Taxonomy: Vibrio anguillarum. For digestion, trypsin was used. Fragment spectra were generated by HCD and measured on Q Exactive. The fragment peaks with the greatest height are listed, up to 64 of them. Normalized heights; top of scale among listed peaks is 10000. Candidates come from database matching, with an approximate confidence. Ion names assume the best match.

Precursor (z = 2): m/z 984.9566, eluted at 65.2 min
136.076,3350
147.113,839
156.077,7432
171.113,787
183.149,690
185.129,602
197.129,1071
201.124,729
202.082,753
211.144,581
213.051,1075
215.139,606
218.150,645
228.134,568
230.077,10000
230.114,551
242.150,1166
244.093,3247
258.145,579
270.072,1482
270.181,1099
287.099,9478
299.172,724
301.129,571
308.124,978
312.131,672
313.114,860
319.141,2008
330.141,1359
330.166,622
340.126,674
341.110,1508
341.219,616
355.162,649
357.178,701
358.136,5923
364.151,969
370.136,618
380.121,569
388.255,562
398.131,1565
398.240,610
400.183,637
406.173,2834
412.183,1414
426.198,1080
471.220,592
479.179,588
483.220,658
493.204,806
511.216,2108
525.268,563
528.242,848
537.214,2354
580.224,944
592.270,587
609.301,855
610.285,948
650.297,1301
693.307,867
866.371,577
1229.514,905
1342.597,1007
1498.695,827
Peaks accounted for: 156.077 y1 +H | 319.141 y2 +Y | 406.173 y3 +S | 537.214 y4 +M | 650.297 y5 +I | 866.371 y7 +TD | 1229.514 y10 +TDF | 1342.597 y11 +I | 1498.695 y13 +GV | 230.077 b2 +ND | 287.099 b3 +G | 358.136 b4 +A | 471.220 b5 +L | 528.242 b6 +G | 301.129 y2-H2O | 213.051 b2-NH3 | 270.072 b3-NH3 | 340.126 b4-H2O | 341.110 b4-NH3 | 511.216 b6-NH3 | 609.301 b7-H2O | 610.285 b7-NH3 | 202.082 a2 | 330.141 a4 | 171.113 internal LG | 185.129 internal AL | 197.129 internal IT-H2O | 215.139 internal IT | 242.150 internal GAL | 244.093 internal DGA | 270.181 internal LGV | 299.172 internal GALG | 330.166 internal ITD | 341.219 internal ALGV | 357.178 internal DGAL | 364.151 internal TDF | 479.179 internal DFTD | 136.076 imm. Y
Candidates, best first:
* NDGALGVITDFTDIMSYH [very strong, 99%]
Mods: none; Formula: C86H129N21O30S; Calculated mass: 1967.8935 Da; Intensity explained: 79%; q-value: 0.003; Stretches of unproven order: N1-D2, T9-F11, T12-D13